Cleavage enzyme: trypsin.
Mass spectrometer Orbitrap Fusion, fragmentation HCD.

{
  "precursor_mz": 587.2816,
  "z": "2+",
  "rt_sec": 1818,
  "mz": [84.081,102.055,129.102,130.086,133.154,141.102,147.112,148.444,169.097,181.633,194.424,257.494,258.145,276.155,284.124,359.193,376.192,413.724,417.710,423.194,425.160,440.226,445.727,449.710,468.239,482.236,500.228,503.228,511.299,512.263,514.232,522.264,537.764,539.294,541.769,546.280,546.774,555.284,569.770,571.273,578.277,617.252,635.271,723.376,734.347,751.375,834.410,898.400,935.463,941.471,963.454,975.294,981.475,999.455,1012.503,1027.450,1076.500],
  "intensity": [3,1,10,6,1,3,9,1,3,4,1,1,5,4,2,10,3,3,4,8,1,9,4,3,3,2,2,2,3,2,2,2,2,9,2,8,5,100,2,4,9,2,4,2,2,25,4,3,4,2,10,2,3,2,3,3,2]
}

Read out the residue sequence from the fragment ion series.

Given a precursor m/z of 587.2816 and a charge of 2+, the neutral mass equals 1172.549 Da.

y-ion series, C-terminus onward, starting at 19.018 (water plus a proton):
y1 147.112: +128.094 = K
y2 276.155: +129.043 = E
y3 423.194: +147.039 = M(+15.99)
y5 635.271: +212.077 = a gap that could be D + P
y6 734.347: +99.076 = V
y(n) 1076.500: +342.153 = a gap of unknown composition
Spacing between the final y ion and MH+: 97.06 = P

The b series is read from the N-terminus and starts from a proton (1.007):
b2 169.097: +168.090 = a gap that could be A + P
b3 284.124: +115.027 = D
b4 440.226: +156.102 = R
b5 539.294: +99.068 = V
b7 751.375: +212.081 = a gap that could be D + P
b8 898.400: +147.025 = M(+15.99)
b9 1027.450: +129.050 = E
Final b -> MH+ less water: 128.10 = K

Across the two ladders, b 169.097 to the complement of y 1076.500: 71.03 = A

What the steps support is PADRV(212.081 Da)M(ox)EK; they leave the rest open.

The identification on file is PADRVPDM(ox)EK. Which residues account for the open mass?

PD weighs 212.080, for the gap of 212.081.
Whole peptide: calculated 1172.550 Da, measured 1172.549.

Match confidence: very high, 99%
Ions assigned:
84.081,K-NH3 immonium
102.055,E immonium
129.102,y1-H2O
130.086,y1-NH3
141.102,a2
147.112,y1
169.097,b2
258.145,y2-H2O
276.155,y2
284.124,b3
359.193,y3-CH4SO
376.192,b7++
413.724,y7-CH4SO++
423.194,y3
440.226,b4
445.727,y7++
449.710,b8++
503.228,y8++
511.299,a5
514.232,b9++
522.264,b5-NH3
539.294,b5
555.284,p-CH4SO++
571.273,y5-CH4SO
578.277,p-H2O++
617.252,y5-H2O
635.271,y5
723.376,a7
734.347,y6
751.375,b7
834.410,b8-CH4SO
898.400,b8
941.471,y8-CH4SO
963.454,b9-CH4SO
999.455,a9
1012.503,y9-CH4SO
1027.450,b9
1076.500,y9